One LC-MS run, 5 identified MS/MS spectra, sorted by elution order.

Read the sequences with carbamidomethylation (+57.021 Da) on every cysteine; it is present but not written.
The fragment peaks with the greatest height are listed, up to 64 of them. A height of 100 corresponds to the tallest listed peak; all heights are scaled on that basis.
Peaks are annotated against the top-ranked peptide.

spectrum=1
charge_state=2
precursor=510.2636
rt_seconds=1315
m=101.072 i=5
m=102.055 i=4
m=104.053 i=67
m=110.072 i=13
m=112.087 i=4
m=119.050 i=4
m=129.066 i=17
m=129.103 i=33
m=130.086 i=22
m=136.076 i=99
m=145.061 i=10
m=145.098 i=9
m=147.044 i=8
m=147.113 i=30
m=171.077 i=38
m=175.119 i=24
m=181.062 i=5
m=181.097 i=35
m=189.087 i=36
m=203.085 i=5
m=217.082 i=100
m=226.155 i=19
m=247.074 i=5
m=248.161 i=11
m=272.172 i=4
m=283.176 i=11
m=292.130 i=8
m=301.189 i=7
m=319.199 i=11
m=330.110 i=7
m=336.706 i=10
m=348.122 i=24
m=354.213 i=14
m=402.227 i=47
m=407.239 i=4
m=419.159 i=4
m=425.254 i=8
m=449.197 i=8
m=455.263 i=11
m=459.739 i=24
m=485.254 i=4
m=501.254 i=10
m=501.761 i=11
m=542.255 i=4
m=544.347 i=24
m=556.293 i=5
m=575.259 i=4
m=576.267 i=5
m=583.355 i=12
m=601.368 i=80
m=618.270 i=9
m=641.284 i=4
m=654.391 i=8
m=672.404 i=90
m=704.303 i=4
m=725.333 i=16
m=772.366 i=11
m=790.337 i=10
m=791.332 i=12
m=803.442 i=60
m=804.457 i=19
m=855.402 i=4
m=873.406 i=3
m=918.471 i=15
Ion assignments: 147.113 y1, 248.161 y2, 319.199 y3, 544.347 y5, 601.368 y6, 301.189 y6(2+), 672.404 y7, 336.706 y7(2+), 803.442 y8, 402.227 y8(2+), 918.471 y9, 459.739 y9(2+), 217.082 b2, 348.122 b3, 419.159 b4, 772.366 b8, 873.406 b9, 129.103 y1-H2O, 130.086 y1-NH3, 583.355 y6-H2O, 654.391 y7-H2O, 330.110 b3-H2O, 855.402 b9-H2O, 189.087 a2, 501.254 parent-H2O(2+), 101.072 internal AG-CO, 129.066 internal AG, 203.085 internal MA, 226.155 internal PK, 247.074 internal DM, 283.176 internal GPK, 354.213 internal AGPK, 104.053 M immonium
Interpretation: TDMAGPKATK, 99%
Taxon: Homo sapiens

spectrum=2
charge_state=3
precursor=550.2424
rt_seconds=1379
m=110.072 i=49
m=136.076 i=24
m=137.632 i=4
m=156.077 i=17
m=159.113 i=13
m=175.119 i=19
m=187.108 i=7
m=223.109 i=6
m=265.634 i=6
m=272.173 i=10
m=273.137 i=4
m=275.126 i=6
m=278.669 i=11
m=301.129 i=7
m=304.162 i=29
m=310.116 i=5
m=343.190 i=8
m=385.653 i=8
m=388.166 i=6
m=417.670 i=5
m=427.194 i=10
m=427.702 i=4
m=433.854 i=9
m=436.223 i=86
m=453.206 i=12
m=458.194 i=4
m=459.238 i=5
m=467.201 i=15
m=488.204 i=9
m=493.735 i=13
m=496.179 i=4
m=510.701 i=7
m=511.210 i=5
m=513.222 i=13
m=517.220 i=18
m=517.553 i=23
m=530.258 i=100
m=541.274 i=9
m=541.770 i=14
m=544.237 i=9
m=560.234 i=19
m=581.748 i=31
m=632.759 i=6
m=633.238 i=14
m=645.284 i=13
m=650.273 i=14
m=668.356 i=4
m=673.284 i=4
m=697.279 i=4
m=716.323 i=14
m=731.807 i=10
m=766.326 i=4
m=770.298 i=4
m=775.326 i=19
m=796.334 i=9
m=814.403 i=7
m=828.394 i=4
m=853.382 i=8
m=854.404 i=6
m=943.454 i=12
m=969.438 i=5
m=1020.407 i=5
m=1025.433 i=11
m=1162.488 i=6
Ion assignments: 175.119 y1, 304.162 y2, 530.258 y4, 265.634 y4(2+), 645.284 y5, 716.323 y6, 853.382 y7, 427.194 y7(2+), 1025.433 y9, 513.222 y9(2+), 1162.488 y10, 581.748 y10(2+), 650.273 y11(2+), 433.854 y11(3+), 731.807 y12(2+), 488.204 y12(3+), 775.326 y13(2+), 517.220 y13(3+), 187.108 b2, 796.334 b7, 467.201 b8(2+), 560.234 b10(2+), 673.284 b12(2+), 766.326 y13-H2O(2+), 458.194 b8-H2O(2+), 159.113 a2, 544.237 parent-H2O(3+), 273.137 internal YH-CO, 275.126 internal HH, 301.129 internal YH, 310.116 internal HGN[Deamidated], 110.072 H immonium, 136.076 Y immonium, 517.553 y13(3+) 13C
Interpretation: VSYHHGN[Deamidated]HADPEER, 99%
Taxon: Homo sapiens

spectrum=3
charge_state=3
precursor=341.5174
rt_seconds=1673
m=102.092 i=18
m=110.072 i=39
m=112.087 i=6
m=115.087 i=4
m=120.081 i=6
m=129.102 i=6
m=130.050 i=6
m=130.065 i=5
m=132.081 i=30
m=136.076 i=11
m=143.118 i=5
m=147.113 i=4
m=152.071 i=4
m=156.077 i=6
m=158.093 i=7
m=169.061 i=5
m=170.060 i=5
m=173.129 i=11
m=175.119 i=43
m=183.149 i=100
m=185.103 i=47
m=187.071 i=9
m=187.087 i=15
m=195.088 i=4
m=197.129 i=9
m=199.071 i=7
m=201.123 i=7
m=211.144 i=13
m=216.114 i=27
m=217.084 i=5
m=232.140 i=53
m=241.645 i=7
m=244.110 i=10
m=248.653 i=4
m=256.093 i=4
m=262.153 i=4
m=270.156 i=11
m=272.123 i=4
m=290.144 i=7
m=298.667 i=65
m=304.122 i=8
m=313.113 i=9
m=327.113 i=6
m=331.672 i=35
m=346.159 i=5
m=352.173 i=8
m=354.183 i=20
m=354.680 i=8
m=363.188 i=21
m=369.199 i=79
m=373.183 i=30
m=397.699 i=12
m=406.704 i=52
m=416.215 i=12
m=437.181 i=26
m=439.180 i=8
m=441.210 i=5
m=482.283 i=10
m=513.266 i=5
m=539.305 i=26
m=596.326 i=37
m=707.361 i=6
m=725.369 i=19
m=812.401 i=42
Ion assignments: 175.119 y1, 232.140 y2, 369.199 y3, 185.103 y3(2+), 482.283 y4, 241.645 y4(2+), 539.305 y5, 270.156 y5(2+), 596.326 y6, 298.667 y6(2+), 725.369 y7, 363.188 y7(2+), 812.401 y8, 406.704 y8(2+), 211.144 b2, 158.093 y1-NH3, 352.173 y3-NH3, 397.699 y8-H2O(2+), 183.149 a2, 173.129 internal IS-CO, 187.071 internal Q[Deamidated]G, 195.088 internal HG, 199.071 internal SQ[Deamidated]-H2O, 201.123 internal IS, 217.084 internal SQ[Deamidated], 110.072 H immonium, 112.087 R-NH3 immonium
Interpretation: PISQ[Deamidated]GGIHGR, 99%

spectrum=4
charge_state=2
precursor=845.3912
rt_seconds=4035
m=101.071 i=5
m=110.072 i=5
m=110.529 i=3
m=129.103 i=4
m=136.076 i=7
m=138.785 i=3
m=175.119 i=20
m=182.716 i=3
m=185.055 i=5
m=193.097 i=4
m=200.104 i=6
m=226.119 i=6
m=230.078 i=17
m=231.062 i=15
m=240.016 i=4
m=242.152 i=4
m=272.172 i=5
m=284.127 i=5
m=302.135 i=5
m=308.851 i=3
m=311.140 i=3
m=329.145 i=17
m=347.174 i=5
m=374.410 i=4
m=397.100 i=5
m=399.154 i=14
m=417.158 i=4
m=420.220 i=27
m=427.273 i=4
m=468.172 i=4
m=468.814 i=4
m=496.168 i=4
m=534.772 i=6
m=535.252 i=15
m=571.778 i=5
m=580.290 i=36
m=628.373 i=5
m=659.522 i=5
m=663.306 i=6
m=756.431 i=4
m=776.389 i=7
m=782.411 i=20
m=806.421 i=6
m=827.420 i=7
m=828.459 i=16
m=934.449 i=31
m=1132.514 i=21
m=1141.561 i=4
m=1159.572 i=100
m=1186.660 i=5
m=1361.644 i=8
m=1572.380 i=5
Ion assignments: 175.119 y1, 420.220 y4, 535.252 y5, 663.306 y6, 776.389 y7, 934.449 y9, 1159.572 y11, 580.290 y11(2+), 1361.644 y13, 230.078 b2, 329.145 b3, 1141.561 y11-H2O, 571.778 y11-NH3(2+), 311.140 b3-H2O, 399.154 b4-NH3, 226.119 internal PQ, 242.152 internal LQ, 284.127 internal DVS-H2O, 302.135 internal DVS, 101.071 Q immonium
Interpretation: NDVSN[Deamidated]PQGTLQDGTSR, 95%
Taxon: Homo sapiens

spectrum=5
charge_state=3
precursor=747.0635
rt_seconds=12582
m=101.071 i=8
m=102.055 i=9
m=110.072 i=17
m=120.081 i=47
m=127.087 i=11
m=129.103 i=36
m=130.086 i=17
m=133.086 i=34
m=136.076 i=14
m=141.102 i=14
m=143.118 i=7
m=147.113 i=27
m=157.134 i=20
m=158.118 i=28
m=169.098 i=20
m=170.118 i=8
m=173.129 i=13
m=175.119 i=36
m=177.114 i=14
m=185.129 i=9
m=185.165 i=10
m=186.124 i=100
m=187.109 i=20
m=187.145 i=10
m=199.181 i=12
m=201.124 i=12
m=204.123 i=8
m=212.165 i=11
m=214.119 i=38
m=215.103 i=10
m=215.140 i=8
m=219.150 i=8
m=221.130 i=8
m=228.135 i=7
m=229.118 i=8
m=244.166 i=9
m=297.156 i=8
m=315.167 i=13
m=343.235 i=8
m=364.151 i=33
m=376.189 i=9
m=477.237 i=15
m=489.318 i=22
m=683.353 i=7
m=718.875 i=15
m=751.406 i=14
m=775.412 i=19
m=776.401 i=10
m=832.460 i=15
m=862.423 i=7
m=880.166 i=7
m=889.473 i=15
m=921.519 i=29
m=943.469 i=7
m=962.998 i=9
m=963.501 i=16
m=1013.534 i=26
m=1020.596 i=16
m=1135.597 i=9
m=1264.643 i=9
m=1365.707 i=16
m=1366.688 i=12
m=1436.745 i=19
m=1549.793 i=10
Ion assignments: 147.113 y1, 489.318 y4, 751.406 y6, 921.519 y8, 1020.596 y9, 1135.597 y10, 1264.643 y11, 1365.707 y12, 683.353 y12(2+), 1436.745 y13, 718.875 y13(2+), 1549.793 y14, 775.412 y14(2+), 889.473 y16(2+), 962.998 y17(2+), 1013.534 y18(2+), 214.119 b2, 315.167 b3, 129.103 y1-H2O, 130.086 y1-NH3, 297.156 b3-H2O, 186.124 a2, 157.134 internal IA-CO, 173.129 internal VT-CO, 185.129 internal IA, 187.109 internal DV-CO, 201.124 internal VT, 215.103 internal DV, 229.118 internal DI, 364.151 internal TFD, 376.189 internal FDI, 477.237 internal TFDI, 102.055 E immonium, 120.081 F immonium, 963.501 y17(2+) 13C
Interpretation: NVTFDIIATEDVGIFDVRSK, 90%
Taxon: Homo sapiens

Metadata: The sample originates from Homo sapiens. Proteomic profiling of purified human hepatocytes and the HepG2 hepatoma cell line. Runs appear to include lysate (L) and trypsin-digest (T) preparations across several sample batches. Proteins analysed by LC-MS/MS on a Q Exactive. Sample conditions: method: Q Exactive, LC-MS/MS. Protease for the digest: trypsin. Ion dissociation was performed by HCD.